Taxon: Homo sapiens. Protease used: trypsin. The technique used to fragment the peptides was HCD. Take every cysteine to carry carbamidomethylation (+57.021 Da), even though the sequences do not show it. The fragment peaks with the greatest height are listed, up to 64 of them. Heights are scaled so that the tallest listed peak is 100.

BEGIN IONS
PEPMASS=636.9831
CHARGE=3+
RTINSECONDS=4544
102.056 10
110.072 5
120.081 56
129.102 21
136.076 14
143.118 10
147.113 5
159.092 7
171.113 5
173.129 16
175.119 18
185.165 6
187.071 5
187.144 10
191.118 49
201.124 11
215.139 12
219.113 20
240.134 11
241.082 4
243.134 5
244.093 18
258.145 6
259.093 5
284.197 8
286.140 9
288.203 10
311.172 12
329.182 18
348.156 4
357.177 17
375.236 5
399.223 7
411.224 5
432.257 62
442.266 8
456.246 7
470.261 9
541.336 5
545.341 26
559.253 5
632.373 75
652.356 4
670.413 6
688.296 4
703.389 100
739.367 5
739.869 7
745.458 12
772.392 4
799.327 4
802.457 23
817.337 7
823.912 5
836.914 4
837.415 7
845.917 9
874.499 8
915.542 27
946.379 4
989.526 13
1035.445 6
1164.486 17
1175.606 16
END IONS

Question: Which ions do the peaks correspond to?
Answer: y1 (175.119); y2 (288.203); y3 (375.236); y4 (432.257); y5 (545.341); y6 (632.373); y7 (745.458); y8 (874.499); y9 (989.526); y10 (1175.606); y11++ (652.356); y14++ (845.917); b2 (219.113); b3 (348.156); b8 (1035.445); b9 (1164.486); y13-H2O++ (772.392); y14-H2O++ (836.914); a2 (191.118); int. IG-CO (143.118); int. IG (171.113); int. IS-CO (173.129); int. IS (201.124); int. EI-CO (215.139); int. EK-H2O (240.134); int. EE-H2O (241.082); int. EI (243.134); int. EK (258.145); int. EE (259.093); int. EKWD (559.253); imm. E (102.056); imm. F (120.081); imm. W (159.092); y14-H2O++ 13C (837.415)

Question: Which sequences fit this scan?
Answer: AFEEEKWDEISIGSLR 0.99

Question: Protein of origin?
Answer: Molybdenum cofactor sulfurase (MOCOS, Q96EN8), residues 786 to 801.